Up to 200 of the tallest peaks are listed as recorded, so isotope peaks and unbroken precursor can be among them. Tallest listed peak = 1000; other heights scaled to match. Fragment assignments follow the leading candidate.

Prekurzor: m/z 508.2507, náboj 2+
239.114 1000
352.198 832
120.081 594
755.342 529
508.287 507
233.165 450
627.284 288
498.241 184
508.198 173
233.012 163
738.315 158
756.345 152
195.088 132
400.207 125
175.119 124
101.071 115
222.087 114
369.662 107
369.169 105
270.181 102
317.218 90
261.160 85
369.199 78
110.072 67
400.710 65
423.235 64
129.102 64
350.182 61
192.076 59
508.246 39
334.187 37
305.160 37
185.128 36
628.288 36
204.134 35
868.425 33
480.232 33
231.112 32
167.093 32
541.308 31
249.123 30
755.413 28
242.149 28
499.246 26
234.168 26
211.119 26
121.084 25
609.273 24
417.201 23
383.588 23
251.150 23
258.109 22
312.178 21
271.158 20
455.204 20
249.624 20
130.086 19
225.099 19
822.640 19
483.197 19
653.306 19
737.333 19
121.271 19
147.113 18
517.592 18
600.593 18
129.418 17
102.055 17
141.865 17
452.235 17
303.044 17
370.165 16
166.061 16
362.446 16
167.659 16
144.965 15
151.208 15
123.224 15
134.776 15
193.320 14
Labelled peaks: 175.119 is y1; 312.178 is y2; 369.199 is y3; 498.241 is y4; 627.284 is y5; 755.342 is y6; 868.425 is y7; 261.160 is b2; 480.232 is y4-H2O; 609.273 is y5-H2O; 737.333 is y6-H2O; 738.315 is y6-NH3; 369.169 is y6-H2O++; 369.662 is y6-NH3++; 233.165 is a2; 167.093 is int(GH-CO); 195.088 is int(GH); 242.149 is int(LQ); 258.109 is int(QE); 101.071 is Q immonium; 102.055 is E immonium; 110.072 is H immonium; 120.081 is F immonium; 121.084 is F immonium iso1; 234.168 is a2 iso1; 370.165 is y6-NH3++ iso1; 499.246 is y4 iso1; 628.288 is y5 iso1; 756.345 is y6 iso1
ID: FLQEQ[+0.9840]GHR
Match confidence: firm, 99%
Modifications: deamidation on Q5 | Monoisotopic mass: 1014.4883 Da | Protein: Complement component C8 gamma chain (C8G, P07360) | Residues: 62-69 | Protein's organism: Homo sapiens | Stretches of unproven order: none

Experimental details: The sample originates from Homo sapiens. Sample details: extract: depleted plasma, basic reversed-phase peptide fraction; fraction: 4. Proteolysis was carried out with trypsin. The peptide ions were fragmented by HCD.